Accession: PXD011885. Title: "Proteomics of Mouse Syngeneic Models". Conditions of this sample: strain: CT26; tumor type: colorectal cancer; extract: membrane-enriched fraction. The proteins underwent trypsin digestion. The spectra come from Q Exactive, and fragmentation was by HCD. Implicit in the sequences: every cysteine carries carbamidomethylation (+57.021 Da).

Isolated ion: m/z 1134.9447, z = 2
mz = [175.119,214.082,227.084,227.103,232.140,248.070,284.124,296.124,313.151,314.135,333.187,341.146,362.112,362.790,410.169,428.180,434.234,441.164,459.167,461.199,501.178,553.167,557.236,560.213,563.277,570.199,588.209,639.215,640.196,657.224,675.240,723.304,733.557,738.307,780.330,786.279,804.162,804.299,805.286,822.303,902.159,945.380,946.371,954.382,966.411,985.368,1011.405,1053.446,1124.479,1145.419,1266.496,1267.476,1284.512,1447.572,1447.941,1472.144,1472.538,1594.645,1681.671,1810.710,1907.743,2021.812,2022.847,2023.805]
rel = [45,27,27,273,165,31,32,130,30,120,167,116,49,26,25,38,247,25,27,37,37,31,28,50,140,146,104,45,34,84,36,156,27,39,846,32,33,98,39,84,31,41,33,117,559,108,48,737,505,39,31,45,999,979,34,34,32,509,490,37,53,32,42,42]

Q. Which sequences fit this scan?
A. SCGGPESFYCASWGCETTGR
Match probability: 0.99

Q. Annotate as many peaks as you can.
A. y11 1284.512; y12 1447.572; y7 780.330; y9 1053.446; y8 966.411; y13 1594.645; y10 1124.479; y14 1681.671; PE internal 227.103; y4 434.234; y3 333.187; y2 232.140; y6 723.304; b6-18 570.199; y5 563.277; PES-18 internal 296.124; PES internal 314.135; y16^2+ 954.382; GGPE internal 341.146; b9 985.368; b6 588.209; b8-18 804.299; b8 822.303; b7-18 657.224; y16 1907.743; a6 560.213; b4 362.112; y18^2+ 1011.405; y1 175.119; y11-17 1267.476; y16-18^2+ 945.380; b10 1145.419; y15 1810.710; PESF internal 461.199; b7 675.240; GPE internal 284.124; y18 2021.812; y11-18 1266.496; b2 248.070; b5 459.167